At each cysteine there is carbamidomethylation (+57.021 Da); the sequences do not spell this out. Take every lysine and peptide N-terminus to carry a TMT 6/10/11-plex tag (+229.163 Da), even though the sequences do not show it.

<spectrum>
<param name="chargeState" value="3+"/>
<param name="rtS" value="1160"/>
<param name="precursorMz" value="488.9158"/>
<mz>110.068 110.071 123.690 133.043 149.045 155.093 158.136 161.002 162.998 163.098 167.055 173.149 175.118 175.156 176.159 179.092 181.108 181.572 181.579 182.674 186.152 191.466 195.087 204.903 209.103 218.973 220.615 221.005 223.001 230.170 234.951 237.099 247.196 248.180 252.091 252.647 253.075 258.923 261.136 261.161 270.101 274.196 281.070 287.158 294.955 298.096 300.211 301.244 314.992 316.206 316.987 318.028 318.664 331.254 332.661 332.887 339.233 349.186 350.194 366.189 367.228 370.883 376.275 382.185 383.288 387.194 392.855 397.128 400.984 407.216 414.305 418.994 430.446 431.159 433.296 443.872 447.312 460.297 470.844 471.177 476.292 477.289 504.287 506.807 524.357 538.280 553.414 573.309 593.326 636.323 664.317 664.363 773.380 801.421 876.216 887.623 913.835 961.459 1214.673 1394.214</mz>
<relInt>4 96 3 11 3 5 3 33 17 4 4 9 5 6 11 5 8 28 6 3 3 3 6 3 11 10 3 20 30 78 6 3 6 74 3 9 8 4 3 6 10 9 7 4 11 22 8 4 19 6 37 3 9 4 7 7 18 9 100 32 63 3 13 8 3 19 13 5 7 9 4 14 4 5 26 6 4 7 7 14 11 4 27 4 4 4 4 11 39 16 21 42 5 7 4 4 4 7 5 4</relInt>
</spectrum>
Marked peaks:
mz,ion
376.275,y1
433.296,y2
593.326,y3
664.363,y4
801.421,y5
961.459,y6
367.228,b1
504.287,b2
252.647,b2++
664.317,b3
332.661,b3++
339.233,a1
476.292,a2
636.323,a3
110.071,H immonium
133.043,C(cam) immonium
230.170,whole tag
Call: HHCHACGK (confidence 0.99)
Mods: only the fixed ones; Calculated monoisotopic mass: 1463.7280 Da; Precursor mass error: -1.7 ppm; Bonds covered: 7 of 7; Protein match: FYVE, RhoGEF and PH domain-containing protein 5 (Fgd5, Q80UZ0); Residues: 1018-1025; Order not shown by the fragments: none

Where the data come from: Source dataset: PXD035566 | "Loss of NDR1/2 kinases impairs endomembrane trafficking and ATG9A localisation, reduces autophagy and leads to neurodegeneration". The sample was taken from Mus musculus. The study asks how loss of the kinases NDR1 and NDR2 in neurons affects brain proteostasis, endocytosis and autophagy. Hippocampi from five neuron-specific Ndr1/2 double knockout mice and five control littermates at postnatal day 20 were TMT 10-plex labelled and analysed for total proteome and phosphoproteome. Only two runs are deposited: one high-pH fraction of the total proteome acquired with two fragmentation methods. Recorded for this sample: strain: C57BL/6J background; material: hippocampus; time: postnatal day 20; extract: total proteome (phospho-enrichment flow-through), high-pH reversed-phase fraction; tmt mix: 5 control and 5 Ndr1/2 double knockout hippocampi; fraction: high-pH fraction 4. The digestion used trypsin. MS/MS on Orbitrap Eclipse, fragmentation by HCD.